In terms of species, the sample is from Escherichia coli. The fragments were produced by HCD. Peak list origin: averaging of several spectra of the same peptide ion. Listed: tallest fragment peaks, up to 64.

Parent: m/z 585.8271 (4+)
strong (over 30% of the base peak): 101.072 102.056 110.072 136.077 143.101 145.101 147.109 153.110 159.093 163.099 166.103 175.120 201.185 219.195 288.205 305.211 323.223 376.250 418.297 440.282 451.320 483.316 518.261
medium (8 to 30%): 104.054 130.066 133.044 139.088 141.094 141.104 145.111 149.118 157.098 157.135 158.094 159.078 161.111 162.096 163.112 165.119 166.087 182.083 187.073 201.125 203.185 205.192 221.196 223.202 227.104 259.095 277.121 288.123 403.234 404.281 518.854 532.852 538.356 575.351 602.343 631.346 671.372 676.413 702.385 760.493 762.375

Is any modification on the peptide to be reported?
Yes. To report: an iTRAQ 8-plex tag on the N-terminus and an iTRAQ 8-plex tag on K3.

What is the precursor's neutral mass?
A neutral mass of 2339.279 Da follows from (m/z − 1.00728) × 4.

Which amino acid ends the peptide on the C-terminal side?
Arginine [R].

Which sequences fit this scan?
#1 (+304.21)-LDK(+304.21)VTGETGEAIDDLR - firm, 99%

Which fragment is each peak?
102.056 immonium E
158.094 y1-NH3
175.120 y1
288.205 y2
305.211 tag ion
403.234 y3
418.297 b1
483.316 b3++
518.261 y4
532.852 b4++
631.346 y5
676.413 b7++
702.385 y6

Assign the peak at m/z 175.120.
The ion observed at m/z 175.120 is y1. It represents the last residue (R), charge 1+.

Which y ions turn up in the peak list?
y1, y2, y3, y4, y5 and y6.